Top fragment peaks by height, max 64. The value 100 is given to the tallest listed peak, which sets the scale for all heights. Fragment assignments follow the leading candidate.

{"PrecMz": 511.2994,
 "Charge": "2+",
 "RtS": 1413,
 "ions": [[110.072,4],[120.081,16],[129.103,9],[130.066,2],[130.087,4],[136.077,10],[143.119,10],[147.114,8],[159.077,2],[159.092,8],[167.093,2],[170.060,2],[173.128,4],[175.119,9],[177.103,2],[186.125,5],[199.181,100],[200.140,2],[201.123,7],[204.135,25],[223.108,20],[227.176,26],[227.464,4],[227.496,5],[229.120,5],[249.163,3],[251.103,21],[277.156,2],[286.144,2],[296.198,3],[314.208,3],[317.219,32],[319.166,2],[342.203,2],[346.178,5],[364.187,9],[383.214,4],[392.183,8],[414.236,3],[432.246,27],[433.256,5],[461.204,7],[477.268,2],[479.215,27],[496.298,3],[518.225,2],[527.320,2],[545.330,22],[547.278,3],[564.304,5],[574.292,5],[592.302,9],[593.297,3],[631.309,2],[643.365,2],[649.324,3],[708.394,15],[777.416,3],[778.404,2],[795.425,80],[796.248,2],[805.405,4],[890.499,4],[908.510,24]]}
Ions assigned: 199.181 = a2; 795.425 = y7; 317.219 = y3; 479.215 = int(SYLD); 432.246 = y4; 227.176 = b2; 204.135 = y2; 908.510 = y8; 545.330 = y5; 251.103 = int(SY); 223.108 = int(SY-CO); 708.394 = y6; 136.077 = immonium Y; 364.187 = int(LSY); 129.103 = y1-H2O; 392.183 = int(YLD); 147.114 = y1; 201.123 = int(LS); 186.125 = y2-H2O; 229.120 = int(LD); 346.178 = int(LSY-H2O); 130.087 = y1-NH3; 890.499 = y8-H2O; 173.128 = int(LS-CO); 777.416 = y7-H2O; 296.198 = b3-H2O; 314.208 = b3; 414.236 = y4-H2O; 277.156 = int(YL); 477.268 = b4; 527.320 = y5-H2O; 778.404 = y7-NH3; 342.203 = int(LDI)
Best hit: ILSYLDIGK (confidence 99%)
PTMs: none
Monoisotopic mass: 1020.5855 Da
Precursor mass error: -1.3 ppm
Explained intensity: 79%
Cleavages seen: 8 of 8
Residues whose order the peaks leave open: none

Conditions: The sample was digested using trypsin. Mass spectrometer: Q Exactive HF. Fragmentation method: HCD.